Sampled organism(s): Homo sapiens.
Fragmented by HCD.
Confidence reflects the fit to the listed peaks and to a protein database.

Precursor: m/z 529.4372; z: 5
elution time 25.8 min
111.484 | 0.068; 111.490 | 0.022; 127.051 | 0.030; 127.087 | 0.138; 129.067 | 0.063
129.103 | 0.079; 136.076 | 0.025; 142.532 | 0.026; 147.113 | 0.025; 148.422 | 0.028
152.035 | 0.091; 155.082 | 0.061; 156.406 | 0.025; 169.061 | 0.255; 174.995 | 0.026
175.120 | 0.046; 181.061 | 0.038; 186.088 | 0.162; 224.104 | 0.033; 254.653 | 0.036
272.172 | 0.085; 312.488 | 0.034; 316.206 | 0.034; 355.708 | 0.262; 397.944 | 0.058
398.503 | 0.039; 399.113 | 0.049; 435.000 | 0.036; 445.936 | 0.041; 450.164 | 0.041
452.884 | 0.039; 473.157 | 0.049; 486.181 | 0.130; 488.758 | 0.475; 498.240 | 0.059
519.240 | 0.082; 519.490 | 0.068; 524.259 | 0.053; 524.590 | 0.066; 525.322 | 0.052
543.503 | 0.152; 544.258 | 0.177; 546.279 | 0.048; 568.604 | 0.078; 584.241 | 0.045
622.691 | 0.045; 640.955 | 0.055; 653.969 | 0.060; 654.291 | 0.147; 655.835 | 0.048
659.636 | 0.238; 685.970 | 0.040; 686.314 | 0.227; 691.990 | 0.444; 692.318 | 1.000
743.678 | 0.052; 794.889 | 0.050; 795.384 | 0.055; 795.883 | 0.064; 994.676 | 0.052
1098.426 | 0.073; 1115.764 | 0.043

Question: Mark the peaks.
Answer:
| m/z | ion |
|---|---|
| 169.061 | b2-NH3 |
| 175.120 | y1 |
| 186.088 | b2 |
| 254.653 | y4-NH3++ |
| 272.172 | y2 |
| 355.708 | y6++ |
| 399.113 | b4-NH3 |
| 473.157 | b5 |
| 488.758 | y8++ |
| 525.322 | y4 |
| 546.279 | y9++ |
| 568.604 | y14+++ |
| 659.636 | y17+++ |
| 691.990 | y18+++ |
| 794.889 | y13++ |
| 795.384 | y13++ isotope |
| 795.883 | y13++ 2nd isotope |

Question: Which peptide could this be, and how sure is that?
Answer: GQDDGPPGSEDPERDDHEGQPRPR
Estimated probability: 0.99

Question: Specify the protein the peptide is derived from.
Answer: Neurexophilin-3 (NXPH3, O95157), residues 22 to 45.